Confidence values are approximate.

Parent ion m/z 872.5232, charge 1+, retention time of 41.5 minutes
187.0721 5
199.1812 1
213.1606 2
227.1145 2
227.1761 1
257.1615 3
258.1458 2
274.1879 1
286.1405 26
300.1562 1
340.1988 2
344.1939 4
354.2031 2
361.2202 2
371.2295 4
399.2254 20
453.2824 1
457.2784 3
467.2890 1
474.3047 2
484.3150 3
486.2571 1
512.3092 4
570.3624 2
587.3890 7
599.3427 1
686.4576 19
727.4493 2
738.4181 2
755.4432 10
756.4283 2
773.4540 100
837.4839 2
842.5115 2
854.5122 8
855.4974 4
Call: GEVLISRV, probability 0.99
Calculated mass: 871.5127 Da; Protein match: AP-2 complex subunit mu (AP2M1, Q96CW1); Organism: Homo sapiens; Neutral mass: 871.516 Da; Order not fixed by the main ion series: G1-E2
Peak labels: 187.0721 b2; 199.1812 internal LI-CO; 213.1606 internal VL; 227.1761 internal LI; 258.1458 a3; 274.1879 y2; 286.1405 b3; 361.2202 y3; 371.2295 a4; 399.2254 b4; 457.2784 y4-NH3; 474.3047 y4; 484.3150 a5; 512.3092 b5; 570.3624 y5-NH3; 587.3890 y5; 599.3427 b6; 686.4576 y6; 727.4493 a7; 738.4181 b7-NH3; 755.4432 b7; 854.5122 precursor-H2O; 855.4974 precursor-NH3

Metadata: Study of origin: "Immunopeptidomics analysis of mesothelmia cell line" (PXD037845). The sample was sourced from Homo sapiens. Cryomilled cells lysed in IGEPAL buffer; HLA-I complexes captured with W6/32 antibody, eluted with 10% acetic acid, RP-HPLC fractionated into 48 fractions concatenated to 10; nanoLC C18 Orbitrap Fusion DDA, HCD, no enzyme. The experiment did not involve protease digestion of the sample. The spectra were recorded on Orbitrap Fusion.